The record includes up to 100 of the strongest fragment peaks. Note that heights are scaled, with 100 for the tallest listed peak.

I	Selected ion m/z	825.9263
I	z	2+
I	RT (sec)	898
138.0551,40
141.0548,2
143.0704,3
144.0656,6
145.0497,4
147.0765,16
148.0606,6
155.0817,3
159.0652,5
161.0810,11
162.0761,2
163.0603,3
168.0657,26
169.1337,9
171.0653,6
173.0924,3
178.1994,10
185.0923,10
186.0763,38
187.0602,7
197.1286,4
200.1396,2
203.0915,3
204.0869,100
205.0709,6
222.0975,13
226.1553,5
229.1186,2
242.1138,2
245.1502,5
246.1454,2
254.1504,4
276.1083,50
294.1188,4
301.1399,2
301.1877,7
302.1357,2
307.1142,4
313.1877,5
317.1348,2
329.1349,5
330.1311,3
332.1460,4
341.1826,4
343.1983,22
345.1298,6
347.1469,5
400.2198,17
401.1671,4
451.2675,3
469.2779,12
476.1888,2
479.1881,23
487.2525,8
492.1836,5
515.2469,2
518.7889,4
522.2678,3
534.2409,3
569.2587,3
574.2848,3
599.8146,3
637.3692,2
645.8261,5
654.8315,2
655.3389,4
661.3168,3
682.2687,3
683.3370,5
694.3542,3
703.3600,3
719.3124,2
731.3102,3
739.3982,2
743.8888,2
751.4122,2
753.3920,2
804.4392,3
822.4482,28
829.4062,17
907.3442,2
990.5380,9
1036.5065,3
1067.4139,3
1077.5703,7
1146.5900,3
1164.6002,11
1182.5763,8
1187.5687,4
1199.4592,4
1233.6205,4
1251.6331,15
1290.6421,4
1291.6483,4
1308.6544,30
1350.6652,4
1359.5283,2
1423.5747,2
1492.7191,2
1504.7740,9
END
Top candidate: KATPAPAGGAPASSSGPVQ
Confidence: 99%
Molecular formula: C70H115N21O25
Mass error: +0.5 ppm
Intensity explained: 35%
Backbone bonds with an ion: 13 of 18
From protein: Ubiquitin receptor RAD23 (LOC112274407, A0A7I4C9R7)
Position in protein: 78-96
Organism: Physcomitrium patens
Neutral mass: 1649.838 Da
Residues whose order the peaks leave open: K1-A2, P4-A5, P6-A7, P11-A12
Identified fragments: 147.0765: y1, 200.1396: b2, 229.1186: y2-17, 242.1138: int(SGP), 246.1454: y2, 254.1504: int(GPV), 301.1877: b3, 341.1826: int(ATPA), 343.1983: y3, 400.2198: y4, 451.2675: b5-18, 469.2779: b5, 487.2525: y5, 574.2848: y6, 637.3692: b7, 645.8261: b16-18^2, 654.8315: b16^2, 661.3168: y7, 694.3542: b17-18^2, 703.3600: b17^2, 743.8888: b18-18^2, 751.4122: b9, 804.4392: b10-18, 822.4482: b10, 829.4062: y9, 990.5380: b12, 1077.5703: b13, 1146.5900: b14-18, 1164.6002: b14, 1182.5763: y14, 1233.6205: b15-18, 1251.6331: b15, 1290.6421: b16-18, 1291.6483: b16-18 13C, 1308.6544: b16, 1350.6652: y16, 1504.7740: b18

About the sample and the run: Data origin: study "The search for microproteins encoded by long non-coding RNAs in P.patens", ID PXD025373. Sample source (organism): Physcomitrium patens. Sample details: material: gametophore; extract: endogenous peptides. The samples were not digested with a protease. Instrument: Q Exactive HF; fragmentation: HCD.